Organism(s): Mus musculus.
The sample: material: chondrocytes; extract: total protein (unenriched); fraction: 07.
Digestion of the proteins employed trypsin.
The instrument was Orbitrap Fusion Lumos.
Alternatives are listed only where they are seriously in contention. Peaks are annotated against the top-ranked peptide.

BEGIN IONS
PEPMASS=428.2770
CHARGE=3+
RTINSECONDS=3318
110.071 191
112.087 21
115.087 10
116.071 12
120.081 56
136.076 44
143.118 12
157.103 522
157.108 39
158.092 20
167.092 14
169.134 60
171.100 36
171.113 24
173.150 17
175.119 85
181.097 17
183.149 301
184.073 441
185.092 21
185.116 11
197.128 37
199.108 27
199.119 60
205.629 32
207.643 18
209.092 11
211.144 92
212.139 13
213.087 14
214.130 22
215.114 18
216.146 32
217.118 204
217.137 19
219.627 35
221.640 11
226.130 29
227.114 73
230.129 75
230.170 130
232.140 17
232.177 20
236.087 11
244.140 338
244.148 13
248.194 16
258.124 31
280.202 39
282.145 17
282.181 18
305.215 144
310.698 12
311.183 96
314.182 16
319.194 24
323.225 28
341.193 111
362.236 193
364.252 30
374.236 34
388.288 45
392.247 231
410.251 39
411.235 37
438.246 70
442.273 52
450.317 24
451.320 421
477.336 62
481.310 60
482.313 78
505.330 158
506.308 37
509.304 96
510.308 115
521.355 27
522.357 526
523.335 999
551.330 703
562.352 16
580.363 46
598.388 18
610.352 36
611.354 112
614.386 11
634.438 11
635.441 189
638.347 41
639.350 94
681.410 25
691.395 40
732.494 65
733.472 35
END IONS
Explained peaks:
m/z 523.335: a5
m/z 551.330: b5
m/z 522.357: y2
m/z 451.320: y1
m/z 244.140: b2
m/z 635.441: y3
m/z 505.330: y2-NH3
m/z 305.215: whole tag
m/z 341.193: b3
m/z 227.114: b2-NH3
m/z 438.246: b4
m/z 732.494: y4
m/z 410.251: a4
m/z 171.100: b3++
m/z 219.627: b4++
m/z 216.146: a2
m/z 226.130: b2-H2O
m/z 112.087: imm R-NH3
m/z 282.181: int(PLA)
m/z 282.145: int(SPP)
Candidates:
1. RSPPIPLAK(tmtpro) [0.99]
Chemical formula: C53[13C]7H104N14[15N]2O14; Theoretical neutral mass: 1281.8093 Da; Precursor error: -0.1 ppm; Matched intensity: 47%; Bond coverage: 7 of 8; Protein match: Protein disulfide-isomerase A4 (Pdia4, P08003); Protein positions: 219-227